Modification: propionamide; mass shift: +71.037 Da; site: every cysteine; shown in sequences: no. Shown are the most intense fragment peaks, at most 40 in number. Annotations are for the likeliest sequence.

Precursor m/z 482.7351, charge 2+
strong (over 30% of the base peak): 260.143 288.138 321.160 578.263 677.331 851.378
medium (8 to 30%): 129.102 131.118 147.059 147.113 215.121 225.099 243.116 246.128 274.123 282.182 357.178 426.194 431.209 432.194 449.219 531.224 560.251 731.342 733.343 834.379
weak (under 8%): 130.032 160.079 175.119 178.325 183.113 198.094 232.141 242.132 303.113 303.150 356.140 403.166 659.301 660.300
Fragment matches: 677.331 y5 | 851.378 y6 | 260.143 a2 | 321.160 y2 | 578.263 y4 | 288.138 b2 | 449.219 y3 | 432.194 y3-17 | 560.251 y4-18 | 431.209 y3-18 | 246.128 internal CV-28 | 426.194 y6(2+) | 357.178 internal VEQ | 274.123 internal CV | 531.224 internal CVEQ | 147.113 y1 | 129.102 y1-18 | 660.300 y5-17 | 403.166 internal CVE | 303.113 internal QC | 303.150 y2-18
Best candidate: LCVEQCK, probability 99%
Modified residues: only the fixed ones; Molecular formula: C39H69N11O13S2; Monoisotopic mass: 963.4518 Da; Mass error: +4.0 ppm; Explained intensity: 75%; Bond coverage: 6 of 6; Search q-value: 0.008; Order not shown by the fragments: none

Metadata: Conditions of this sample: organism: Arabidopsis thaliana; material: recombinant DMC1 protein purified from Escherichia coli; treatment: in vitro ubiquitination assay. Digestion of the proteins employed trypsin. Data were collected on Orbitrap Fusion Lumos.